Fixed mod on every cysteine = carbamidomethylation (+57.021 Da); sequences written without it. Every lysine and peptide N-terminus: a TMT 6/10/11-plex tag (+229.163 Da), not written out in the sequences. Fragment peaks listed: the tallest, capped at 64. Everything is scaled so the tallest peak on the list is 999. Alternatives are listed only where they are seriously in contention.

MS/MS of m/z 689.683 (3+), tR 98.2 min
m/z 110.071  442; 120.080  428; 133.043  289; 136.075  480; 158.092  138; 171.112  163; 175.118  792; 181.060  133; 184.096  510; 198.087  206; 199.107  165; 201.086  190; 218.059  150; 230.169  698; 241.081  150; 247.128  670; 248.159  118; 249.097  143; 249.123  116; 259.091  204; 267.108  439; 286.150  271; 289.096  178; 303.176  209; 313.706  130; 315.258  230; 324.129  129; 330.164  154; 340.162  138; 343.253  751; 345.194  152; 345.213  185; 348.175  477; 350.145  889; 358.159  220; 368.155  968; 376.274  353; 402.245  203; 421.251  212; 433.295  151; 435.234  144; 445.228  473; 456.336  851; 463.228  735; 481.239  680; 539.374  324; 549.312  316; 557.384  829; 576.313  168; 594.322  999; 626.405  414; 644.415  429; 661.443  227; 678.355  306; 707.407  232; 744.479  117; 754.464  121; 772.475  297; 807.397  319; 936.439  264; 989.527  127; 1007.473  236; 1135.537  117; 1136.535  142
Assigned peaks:
* 120.080 = imm. F
* 133.043 = imm. C(cam)
* 158.092 = y1-17
* 175.118 = y1
* 230.169 = cleaved tag
* 286.150 = y2-17
* 289.096 = int(CGA)
* 303.176 = y2
* 315.258 = a1
* 343.253 = b1
* 402.245 = y3
* 456.336 = b2
* 539.374 = b3-18
* 549.312 = y4
* 557.384 = b3
* 626.405 = b4-18
* 644.415 = b4
* 678.355 = y5
* 744.479 = a5
* 754.464 = b5-18
* 772.475 = b5
* 807.397 = y6
* 936.439 = y7
* 989.527 = b7
* 1007.473 = y8
* 1135.537 = y10
* 1136.535 = y10 iso1
Suggested sequence: LLTSQCGAAEEEFVQR - 0.99
Elemental formula: C85[13C]4H144N23[15N]O30S; Share of listed intensity explained: 44%; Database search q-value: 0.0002; Precursor neutral mass: 2066.027 Da; Stretches of unproven order: none

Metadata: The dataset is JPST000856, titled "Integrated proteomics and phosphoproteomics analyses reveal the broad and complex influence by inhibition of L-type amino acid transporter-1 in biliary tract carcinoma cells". Material from Homo sapiens was analysed. Sample conditions: strain: KKU-213; material: biliary tract cancer cells; extract: whole proteome. The sample was digested using trypsin. For these measurements the instrument was Q Exactive.